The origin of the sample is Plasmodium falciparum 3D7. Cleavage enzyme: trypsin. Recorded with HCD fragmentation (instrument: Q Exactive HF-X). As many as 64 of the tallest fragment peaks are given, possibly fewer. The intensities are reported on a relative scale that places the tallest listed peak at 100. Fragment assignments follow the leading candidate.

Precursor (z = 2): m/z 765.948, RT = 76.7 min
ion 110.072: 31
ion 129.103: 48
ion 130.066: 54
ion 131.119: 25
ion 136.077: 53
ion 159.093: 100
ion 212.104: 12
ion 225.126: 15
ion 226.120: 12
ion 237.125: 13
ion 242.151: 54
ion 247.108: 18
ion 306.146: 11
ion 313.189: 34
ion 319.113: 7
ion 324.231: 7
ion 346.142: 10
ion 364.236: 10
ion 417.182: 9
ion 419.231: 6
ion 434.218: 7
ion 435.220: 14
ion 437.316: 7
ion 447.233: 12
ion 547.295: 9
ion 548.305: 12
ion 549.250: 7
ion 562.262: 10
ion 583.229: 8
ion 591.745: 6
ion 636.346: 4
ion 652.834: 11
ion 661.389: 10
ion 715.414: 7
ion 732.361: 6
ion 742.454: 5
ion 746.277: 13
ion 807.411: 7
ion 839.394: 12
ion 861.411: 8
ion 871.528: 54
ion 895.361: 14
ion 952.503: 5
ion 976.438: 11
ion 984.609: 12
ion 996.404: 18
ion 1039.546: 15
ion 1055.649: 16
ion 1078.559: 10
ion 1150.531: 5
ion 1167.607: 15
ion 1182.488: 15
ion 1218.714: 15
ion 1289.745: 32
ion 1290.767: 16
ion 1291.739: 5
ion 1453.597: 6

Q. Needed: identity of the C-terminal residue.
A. K = lysine.

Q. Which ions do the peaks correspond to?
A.
435.220: y4+
548.305: y5+ +L
661.389: y6+ +I
871.528: y8+ +PI
984.609: y9+ +L
1055.649: y10+ +A
1218.714: y11+ +Y
1289.745: y12+ +A
242.151: b2+ +IQ
313.189: b3+ +A
547.295: b5+ +YA
129.103: y1-H2O+
225.126: b2-NH3+
306.146: int(AYA)
324.231: int(LPI)
419.231: int(AYAL)
437.316: int(LPII)
136.077: immonium Y

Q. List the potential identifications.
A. IQAYALPIILSSNK
ID confidence: very high

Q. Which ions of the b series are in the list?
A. b2, b3 and b5.